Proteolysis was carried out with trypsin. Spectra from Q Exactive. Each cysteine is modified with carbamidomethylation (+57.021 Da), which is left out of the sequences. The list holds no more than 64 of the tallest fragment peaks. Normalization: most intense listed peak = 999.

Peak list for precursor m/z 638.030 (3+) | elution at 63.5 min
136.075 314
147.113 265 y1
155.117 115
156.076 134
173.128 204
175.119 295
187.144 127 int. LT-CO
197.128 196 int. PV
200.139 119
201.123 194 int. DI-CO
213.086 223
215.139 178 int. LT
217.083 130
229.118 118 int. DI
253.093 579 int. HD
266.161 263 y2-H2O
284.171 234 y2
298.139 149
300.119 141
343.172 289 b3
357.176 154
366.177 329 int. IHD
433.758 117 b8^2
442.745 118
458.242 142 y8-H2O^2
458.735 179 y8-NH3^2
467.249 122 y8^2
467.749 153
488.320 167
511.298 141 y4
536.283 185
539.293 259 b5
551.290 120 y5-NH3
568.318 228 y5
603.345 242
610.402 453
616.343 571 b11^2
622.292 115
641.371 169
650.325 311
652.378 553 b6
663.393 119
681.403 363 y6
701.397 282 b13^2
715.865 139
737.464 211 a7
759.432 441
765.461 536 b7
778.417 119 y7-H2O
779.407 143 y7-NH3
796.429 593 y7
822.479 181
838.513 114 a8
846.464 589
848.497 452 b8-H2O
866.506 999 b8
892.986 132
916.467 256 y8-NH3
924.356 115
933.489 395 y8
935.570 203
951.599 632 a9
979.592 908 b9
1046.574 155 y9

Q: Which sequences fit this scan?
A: ADRPVILTIHDIGLNHK
Certainty: 99%

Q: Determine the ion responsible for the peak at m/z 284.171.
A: The ion at m/z 284.171 is y2, corresponding to the last 2 residues (HK), charge 1+.

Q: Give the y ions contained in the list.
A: y1, y2, y4, y5, y6, y7, y8 and y9.